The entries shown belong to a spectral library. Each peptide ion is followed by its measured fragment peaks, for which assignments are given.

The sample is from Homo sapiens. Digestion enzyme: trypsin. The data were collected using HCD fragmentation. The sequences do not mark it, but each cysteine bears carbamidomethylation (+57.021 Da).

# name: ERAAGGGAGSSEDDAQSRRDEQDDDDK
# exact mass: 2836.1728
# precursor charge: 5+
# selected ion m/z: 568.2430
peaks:
101.071(0.052) "Imm-Q"
102.055(0.050) "a1"
117.066(0.056) "int(GS-CO)"
129.066(0.071) "int(AG)"
129.102(0.139) "y1-H2O"
130.086(0.115) "y1-NH3"
145.061(0.071) "int(GS)"
147.113(0.180) "y1"
262.140(0.592) "y2"
286.151(0.103) "b2"
300.149(0.091) "b7²⁺"
321.669(0.153)
335.667(0.124) "b8²⁺"
377.166(0.093) "y3"
485.247(0.090) "b5"
492.195(0.061) "y4"
519.710(0.052)
524.203(0.060)
526.565(0.094) "y13³⁺"
538.217(0.170)
538.468(0.115)
542.269(0.177) "b6"
549.901(0.087)
555.979(0.050)
556.226(0.053)
561.037(0.059)
561.439(0.061)
564.640(0.060) "precursor-H2O⁵⁺"
564.824(0.052)
564.913(0.126)
565.037(0.063)
565.240(0.125)
571.296(0.086) "a7"
581.279(0.109) "b7-H2O"
599.289(1.000) "b7"
603.249(0.276) "y15³⁺"
630.241(0.055)
640.263(0.081)
642.331(0.159) "a8"
646.263(0.314) "y16³⁺"
658.776(0.089)
669.268(0.088)
670.328(0.282) "b8"
675.274(0.684) "y17³⁺"
704.284(0.387) "y18³⁺"
711.282(0.096)
716.291(0.088)
717.288(0.291)
723.291(0.915) "y19³⁺"
727.348(0.181) "b9"
746.970(0.072) "y20³⁺"
773.804(0.104)
789.344(0.057) "y13²⁺"
838.327(0.083)
838.834(0.103)
881.842(0.159)
895.848(0.060)
896.349(0.086)
925.358(0.056)
925.858(0.089)
939.352(0.070)
944.860(0.069)
953.868(0.181)
1011.377(0.070)
END
Confidence: confident

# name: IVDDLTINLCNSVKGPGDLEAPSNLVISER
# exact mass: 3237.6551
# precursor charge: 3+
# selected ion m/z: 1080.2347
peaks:
110.072(0.189)
120.081(0.224)
129.102(0.264)
136.075(0.354)
138.055(0.189)
143.118(0.137)
175.119(0.403) "y1"
183.149(0.348)
185.092(0.230) "int(PS)"
185.164(0.922) "a2"
197.129(0.133) "int(LT-H2O)"
201.122(0.175) "int(IS)"
204.087(0.131)
211.143(0.236)
213.159(0.485) "b2"
215.138(0.158) "int(LT)"
228.133(0.183) "int(IN)"
242.112(0.419)
260.123(0.200)
270.107(0.174) "int(PGD)"
284.124(0.125)
329.183(0.169) "int(TIN)"
330.129(0.303) "int(VDD)"
344.145(0.214) "int(DDL)"
345.213(0.214)
373.208(0.184)
374.207(0.151)
391.193(0.337) "y3"
412.219(0.123) "int(PSNL)"
427.179(0.301)
443.214(0.498) "b4"
445.193(0.170) "int(DDLT)"
504.276(0.276) "y4"
526.247(0.241)
540.262(0.198)
603.346(0.203) "y5"
639.330(0.284) "b6-H2O"
657.343(0.127) "b6"
706.437(0.346)
716.434(0.141) "y6"
768.382(0.124)
891.449(0.246)
891.969(0.229)
1014.559(1.000) "y9"
1085.593(0.501) "y10"
1110.641(0.127)
1121.556(0.181) "y21²⁺"
1214.639(0.351) "y11"
1235.141(0.174)
1235.623(0.350)
1236.609(0.142)
1274.653(0.202)
1291.675(0.182) "y24²⁺"
1327.714(0.375) "y12"
1342.194(0.153) "y25²⁺"
1402.737(0.145)
1596.824(0.298) "y15"
1612.895(0.257)
1613.889(0.367)
1646.897(0.165)
1647.871(0.176)
1653.844(0.625) "y16"
1781.938(0.174) "y17"
1782.927(0.243) "y17+i"
END
Confidence: confident

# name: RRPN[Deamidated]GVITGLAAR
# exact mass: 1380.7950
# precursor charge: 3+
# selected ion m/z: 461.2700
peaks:
101.072(0.035)
102.056(0.040)
105.034(0.019)
110.072(0.066)
120.081(0.099)
129.066(0.017)
129.103(0.039)
130.087(0.016)
136.076(0.040)
137.104(0.017)
137.117(0.034)
145.097(0.034)
147.113(0.024)
155.082(0.016)
155.127(0.033)
157.109(0.023) "b2²⁺"
166.054(0.026)
173.092(0.024)
175.119(0.081) "y1"
183.113(0.019)
185.128(0.035) "int(LA)"
185.165(0.023)
199.108(0.037)
200.086(0.021)
201.124(0.168)
212.149(0.019)
214.148(0.018)
214.640(0.103)
226.119(0.015)
227.156(0.114)
228.080(0.015)
229.119(0.276)
233.624(0.015)
241.142(0.029)
254.635(0.025) "b4-NH3²⁺"
263.106(0.113)
263.149(1.000) "b4²⁺"
291.659(0.026) "b5²⁺"
296.183(0.016) "b2-NH3"
301.187(0.018)
316.003(0.056)
328.187(0.066)
341.193(0.018) "b6²⁺"
359.029(0.040)
404.217(0.033)
429.089(0.020)
463.252(0.023)
466.242(0.016)
481.276(0.236)
487.299(0.037) "y5"
519.315(0.017)
533.313(0.023) "b10²⁺"
565.285(0.023) "b5-NH3"
568.830(0.022) "b11²⁺"
588.347(0.070) "y6"
594.361(0.125)
664.354(0.028) "b6-NH3"
693.429(0.299)
701.431(0.026) "y7"
704.361(0.015)
822.472(0.065)
857.522(0.438) "y9"
926.543(0.015)
954.538(0.015) "y10-H2O"
END
Confidence: probable

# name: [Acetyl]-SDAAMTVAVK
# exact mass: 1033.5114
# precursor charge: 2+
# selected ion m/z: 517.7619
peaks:
129.103(1.000) "y1-H2O"
136.076(0.406)
141.066(0.086)
143.118(0.152)
147.113(0.086) "y1"
159.077(0.106)
171.113(0.093)
173.092(0.074)
187.071(0.245)
201.087(0.142)
217.082(0.134) "a2"
239.089(0.165)
240.135(0.134)
245.077(0.237) "b2"
249.161(0.108)
258.146(0.074)
275.209(0.045)
286.139(0.069)
292.166(0.139)
299.062(0.170)
301.141(0.173)
316.114(0.229) "b3"
387.153(0.063) "b4"
406.718(0.032)
415.037(0.040)
415.722(0.096)
420.260(0.043)
445.156(0.066)
473.236(0.068)
482.243(0.037)
492.245(0.099)
494.759(0.081)
495.751(0.032)
499.752(0.036)
503.763(0.235)
508.757(0.317) "precursor-H2O²⁺"
509.250(0.152) "precursor-NH3²⁺"
549.301(0.065)
603.277(0.107)
620.341(0.110)
624.334(0.034)
630.361(0.044) "y6-H2O"
644.293(0.037)
648.376(0.039) "y6"
701.400(0.107) "y7-H2O"
718.302(0.033) "b7"
719.411(0.093) "y7"
731.370(0.064)
736.314(0.092)
743.357(0.082)
749.385(0.068)
777.382(0.035)
789.347(0.079) "b8"
790.450(0.095) "y8"
807.356(0.218)
816.424(0.035)
830.434(0.033)
834.432(0.088)
864.406(0.062)
871.452(0.034)
905.472(0.040) "y9"
906.421(0.146)
907.438(0.035)
935.446(0.237)
END
Confidence: confident

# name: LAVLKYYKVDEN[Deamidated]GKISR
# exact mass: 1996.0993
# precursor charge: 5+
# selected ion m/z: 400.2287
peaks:
102.055(0.233) "Imm-E"
104.053(0.165)
107.049(0.193)
110.071(0.118)
120.081(0.611)
129.102(1.000)
130.087(0.093)
136.076(0.909) "Imm-Y"
137.116(0.269)
143.118(0.681)
144.081(0.239)
147.065(0.082)
147.112(0.149)
155.127(0.188)
157.134(0.195) "a2"
159.091(0.124)
171.113(0.234)
173.128(0.213)
175.119(0.398) "y1"
185.127(0.221) "b2"
185.164(0.097)
189.087(0.086)
199.072(0.193)
201.123(0.463)
217.080(0.079)
229.118(0.084)
235.107(0.185)
242.150(0.111)
242.186(0.109)
249.159(0.098)
262.151(0.156) "y2"
280.679(0.320) "y5²⁺"
288.203(0.130)
299.165(0.112)
325.212(0.126)
338.194(0.079) "y6²⁺"
375.237(0.145) "y3"
384.224(0.082)
393.703(0.080) "y7-H2O²⁺"
429.236(0.088)
441.269(0.119)
454.000(0.205)
454.255(0.124)
460.225(0.142) "y8²⁺"
471.762(0.382)
472.012(0.346)
487.780(0.298)
489.794(0.080)
491.585(0.145) "y12³⁺"
495.270(0.116)
509.760(0.086) "y9²⁺"
514.805(0.123)
534.282(0.177) "y13³⁺"
534.617(0.204) "y13³⁺+i"
548.265(0.090)
558.310(0.110)
559.347(0.129)
560.353(0.141) "y5"
571.978(0.357) "y14³⁺"
573.808(0.095) "y10²⁺"
588.303(0.088)
655.339(0.080) "y11²⁺"
655.841(0.098) "y11²⁺+i"
736.872(0.178) "y12²⁺"
END
Confidence: confident